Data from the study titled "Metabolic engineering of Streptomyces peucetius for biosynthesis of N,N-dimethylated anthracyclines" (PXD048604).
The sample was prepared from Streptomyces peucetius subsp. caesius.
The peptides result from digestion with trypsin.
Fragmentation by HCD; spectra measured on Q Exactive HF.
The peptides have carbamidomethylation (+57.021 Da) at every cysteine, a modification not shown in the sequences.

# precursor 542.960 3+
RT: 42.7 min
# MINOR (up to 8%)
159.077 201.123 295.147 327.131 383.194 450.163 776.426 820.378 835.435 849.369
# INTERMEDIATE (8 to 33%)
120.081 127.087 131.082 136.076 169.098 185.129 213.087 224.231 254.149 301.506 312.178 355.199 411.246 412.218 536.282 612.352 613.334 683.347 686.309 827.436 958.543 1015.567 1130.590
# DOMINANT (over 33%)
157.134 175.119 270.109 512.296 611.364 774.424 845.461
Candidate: ALSAGPDGLAYVTVHR
How sure: 99%
Matched intensity: 78%
Neutral mass: 1625.858 Da
Order not shown by the fragments: A1-L2, S3-P6
Peak labels: 175.119 -> y1 | 312.178 -> y2 | 411.246 -> y3 | 512.296 -> y4 | 611.364 -> y5 | 774.424 -> y6 | 845.461 -> y7 | 958.543 -> y8 | 1015.567 -> y9 | 1130.590 -> y10 | 185.129 -> b2 | 295.147 -> y2-NH3 | 254.149 -> b3-H2O | 835.435 -> b10-H2O | 157.134 -> a2 | 131.082 -> internal SA-CO | 159.077 -> internal SA | 201.123 -> internal LS | 213.087 -> internal PD | 270.109 -> internal GPD | 327.131 -> internal GPDG | 383.194 -> internal PDGL | 136.076 -> immonium Y